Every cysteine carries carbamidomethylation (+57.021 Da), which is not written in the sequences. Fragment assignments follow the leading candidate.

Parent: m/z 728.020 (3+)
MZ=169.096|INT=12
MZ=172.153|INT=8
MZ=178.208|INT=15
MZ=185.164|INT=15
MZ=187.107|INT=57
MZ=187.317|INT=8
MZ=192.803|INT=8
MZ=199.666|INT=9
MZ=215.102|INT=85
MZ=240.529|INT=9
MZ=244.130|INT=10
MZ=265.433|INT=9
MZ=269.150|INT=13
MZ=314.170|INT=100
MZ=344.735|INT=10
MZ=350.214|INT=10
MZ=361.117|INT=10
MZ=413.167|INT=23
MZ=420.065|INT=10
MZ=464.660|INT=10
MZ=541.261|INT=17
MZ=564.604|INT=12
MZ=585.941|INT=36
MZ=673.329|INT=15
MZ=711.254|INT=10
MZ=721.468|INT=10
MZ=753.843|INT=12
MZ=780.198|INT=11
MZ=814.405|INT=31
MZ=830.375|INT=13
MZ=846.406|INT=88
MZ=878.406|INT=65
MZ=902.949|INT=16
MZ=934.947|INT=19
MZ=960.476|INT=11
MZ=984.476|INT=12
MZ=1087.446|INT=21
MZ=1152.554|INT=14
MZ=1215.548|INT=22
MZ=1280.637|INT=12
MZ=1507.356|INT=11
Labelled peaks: 169.096 (internal PA), 187.107 (a2), 215.102 (b2), 244.130 (internal DK), 314.170 (b3), 413.167 (internal PAED), 541.261 (internal PAEDK), 846.406 (y14-CH4SO(2+)), 878.406 (y14(2+)), 902.949 (y15-CH4SO(2+)), 934.947 (y15(2+)), 984.476 (y16(2+)), 1087.446 (y8), 1215.548 (y9)
Suggested sequence: DVVLPAEDKKEEVM[Oxidation]FM[Oxidation]NR, probable
Calculated mass: 2181.0446 Da
Intensity explained: 61%
Bond coverage: 5 of 17
Protein match: Nucleoid-associated protein (Fjoh_4924, A5FA46)
Location: 223-240
Neutral mass: 2181.038 Da
Residues whose order the peaks leave open: D1-V2, P5-K9, E11-R18

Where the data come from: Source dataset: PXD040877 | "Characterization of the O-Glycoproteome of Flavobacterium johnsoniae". The analysed material came from Flavobacterium johnsoniae UW101. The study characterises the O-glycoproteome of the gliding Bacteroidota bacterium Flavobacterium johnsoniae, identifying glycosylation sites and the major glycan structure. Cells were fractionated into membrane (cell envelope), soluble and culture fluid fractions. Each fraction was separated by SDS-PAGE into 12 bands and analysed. Conditions of this sample: strain: UW101; extract: SDS-PAGE gel bands, trypsin digest. Proteins were proteolysed with trypsin. MS used: Orbitrap Fusion Lumos.